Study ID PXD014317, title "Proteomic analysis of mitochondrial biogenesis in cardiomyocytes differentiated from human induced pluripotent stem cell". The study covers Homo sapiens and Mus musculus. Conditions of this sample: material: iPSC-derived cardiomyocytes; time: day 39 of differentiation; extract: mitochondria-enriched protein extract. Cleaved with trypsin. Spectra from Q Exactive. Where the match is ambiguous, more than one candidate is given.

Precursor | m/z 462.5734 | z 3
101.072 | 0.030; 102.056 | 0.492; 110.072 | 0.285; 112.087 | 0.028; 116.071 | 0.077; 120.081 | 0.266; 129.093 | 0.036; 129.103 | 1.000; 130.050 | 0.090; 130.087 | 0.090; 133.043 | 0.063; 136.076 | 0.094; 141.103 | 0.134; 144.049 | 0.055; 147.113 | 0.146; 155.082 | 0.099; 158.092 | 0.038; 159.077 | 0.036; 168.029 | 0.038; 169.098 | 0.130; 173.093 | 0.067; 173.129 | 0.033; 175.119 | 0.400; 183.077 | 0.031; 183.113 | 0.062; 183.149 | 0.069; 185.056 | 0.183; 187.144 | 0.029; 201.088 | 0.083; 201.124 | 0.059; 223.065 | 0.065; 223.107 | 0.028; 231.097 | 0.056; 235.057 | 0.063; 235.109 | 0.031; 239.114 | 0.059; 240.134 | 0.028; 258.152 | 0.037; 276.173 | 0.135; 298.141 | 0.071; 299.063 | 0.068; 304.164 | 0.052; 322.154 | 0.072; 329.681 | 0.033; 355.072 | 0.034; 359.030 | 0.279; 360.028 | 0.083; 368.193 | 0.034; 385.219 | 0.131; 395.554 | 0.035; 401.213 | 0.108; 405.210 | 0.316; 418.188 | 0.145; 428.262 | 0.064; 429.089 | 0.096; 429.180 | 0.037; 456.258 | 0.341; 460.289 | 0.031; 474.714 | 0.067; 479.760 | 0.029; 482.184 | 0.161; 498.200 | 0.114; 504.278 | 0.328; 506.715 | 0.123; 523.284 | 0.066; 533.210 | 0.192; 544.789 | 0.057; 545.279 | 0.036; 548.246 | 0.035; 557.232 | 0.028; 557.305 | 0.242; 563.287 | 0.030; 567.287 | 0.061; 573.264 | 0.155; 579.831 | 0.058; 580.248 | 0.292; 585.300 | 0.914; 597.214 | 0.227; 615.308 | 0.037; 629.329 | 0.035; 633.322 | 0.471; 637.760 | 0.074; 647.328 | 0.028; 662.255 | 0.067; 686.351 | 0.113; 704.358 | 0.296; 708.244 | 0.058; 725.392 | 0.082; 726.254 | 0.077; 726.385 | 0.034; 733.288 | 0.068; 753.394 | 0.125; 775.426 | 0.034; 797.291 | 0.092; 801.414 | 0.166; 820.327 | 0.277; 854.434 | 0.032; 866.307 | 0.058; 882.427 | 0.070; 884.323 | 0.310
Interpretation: RVEAEPAEVTER
P(correct): 0.99
Runners-up: -
Calculated monoisotopic mass: 1384.6947 Da
Cleavages seen: 10 of 11
Neutral mass: 1384.698 Da
Marked peaks: imm(E) (102.056); imm(R-NH3) (112.087); y1-NH3 (158.092); y1 (175.119); int(AEP) (298.141); y2 (304.164); b3-NH3 (368.193); b3 (385.219); y7++ (401.213); y3 (405.210); a4 (428.262); b4 (456.258); y4 (504.278); a5 (557.305); b5-H2O (567.287); b5 (585.300); y11++ (615.308); y5 (633.322); y6-H2O (686.351); y6 (704.358); a7 (725.392); b7 (753.394); y7 (801.414); a8 (854.434); b8 (882.427)